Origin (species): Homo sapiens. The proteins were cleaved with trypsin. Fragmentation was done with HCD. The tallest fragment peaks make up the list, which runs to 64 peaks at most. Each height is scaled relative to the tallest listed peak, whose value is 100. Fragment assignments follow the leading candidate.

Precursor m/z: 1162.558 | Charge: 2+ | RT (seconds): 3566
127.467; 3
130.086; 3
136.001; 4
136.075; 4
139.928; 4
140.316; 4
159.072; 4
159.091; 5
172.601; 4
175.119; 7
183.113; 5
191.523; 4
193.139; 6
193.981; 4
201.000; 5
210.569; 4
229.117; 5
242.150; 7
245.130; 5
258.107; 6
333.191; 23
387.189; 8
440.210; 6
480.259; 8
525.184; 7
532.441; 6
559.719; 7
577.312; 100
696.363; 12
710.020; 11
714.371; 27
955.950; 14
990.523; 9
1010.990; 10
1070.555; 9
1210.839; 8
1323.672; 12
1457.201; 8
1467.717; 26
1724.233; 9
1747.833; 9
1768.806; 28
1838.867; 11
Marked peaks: 130.086 -> y1-NH3, 136.075 -> imm(Y), 159.091 -> imm(W), 229.117 -> internal LD, 245.130 -> internal PF, 258.107 -> internal DAA, 333.191 -> y2, 387.189 -> internal SLDA, 480.259 -> y3, 577.312 -> y4, 714.371 -> y5, 990.523 -> y7, 1323.672 -> y9, 1467.717 -> y11, 1838.867 -> y15
Matches:
- VSLDAAGNEGSWFYIHPFWK [0.90]
Chemical formula: C112H150N26O29
Calculated mass: 2323.1062 Da
Intensity explained: 54%
Species: Homo sapiens
Precursor neutral mass: 2323.101 Da
Stretches of unproven order: V1-A5, A6-E9, G10-S11, W12-F13, Y14-I15, W19-K20